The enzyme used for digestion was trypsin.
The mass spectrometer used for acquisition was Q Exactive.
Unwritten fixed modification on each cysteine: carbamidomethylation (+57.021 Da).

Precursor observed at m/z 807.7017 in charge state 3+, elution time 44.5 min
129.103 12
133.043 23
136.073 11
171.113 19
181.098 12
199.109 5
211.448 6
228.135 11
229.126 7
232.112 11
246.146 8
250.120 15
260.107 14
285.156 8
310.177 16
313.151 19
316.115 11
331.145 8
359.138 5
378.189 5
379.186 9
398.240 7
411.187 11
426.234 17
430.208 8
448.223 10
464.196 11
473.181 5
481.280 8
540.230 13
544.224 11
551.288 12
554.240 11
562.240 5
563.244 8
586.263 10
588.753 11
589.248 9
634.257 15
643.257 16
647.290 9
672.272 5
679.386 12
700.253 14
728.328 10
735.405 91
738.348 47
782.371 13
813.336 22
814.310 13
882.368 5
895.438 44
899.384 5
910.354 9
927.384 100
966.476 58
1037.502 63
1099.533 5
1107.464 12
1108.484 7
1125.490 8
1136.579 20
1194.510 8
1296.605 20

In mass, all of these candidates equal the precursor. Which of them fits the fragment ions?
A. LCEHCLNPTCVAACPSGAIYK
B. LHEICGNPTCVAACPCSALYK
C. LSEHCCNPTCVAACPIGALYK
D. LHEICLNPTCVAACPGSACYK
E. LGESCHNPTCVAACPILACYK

Which one? A, LCEHCLNPTCVAACPSGAIYK. b and y ions matched to peaks: 16 for A, 1 for B, 1 for C, 2 for D and 2 for E.

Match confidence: very strong
Labelled peaks:
b7: 927.384
y7: 735.405
y10: 1037.502
y9: 966.476
y8: 895.438
imm C(cam): 133.043
b6: 813.336
y12: 1296.605
y11: 1136.579
int VA: 171.113
int NPT: 313.151
int LNPT: 426.234
y2: 310.177
b10 2+: 643.257
b10-H2O 2+: 634.257
b5: 700.253
int CV: 260.107
b4: 540.230
b9-H2O: 1107.464
y1-H2O: 129.103
int PT-H2O: 181.098
b9-H2O 2+: 554.240
int CV-CO: 232.112
b7 2+: 464.196
int LN: 228.135
y8 2+: 448.223
b7-NH3: 910.354
b9: 1125.490
b9 2+: 563.244
int CVA: 331.145
int PT: 199.109
int PTC: 359.138
int NPTC: 473.181
a7: 899.384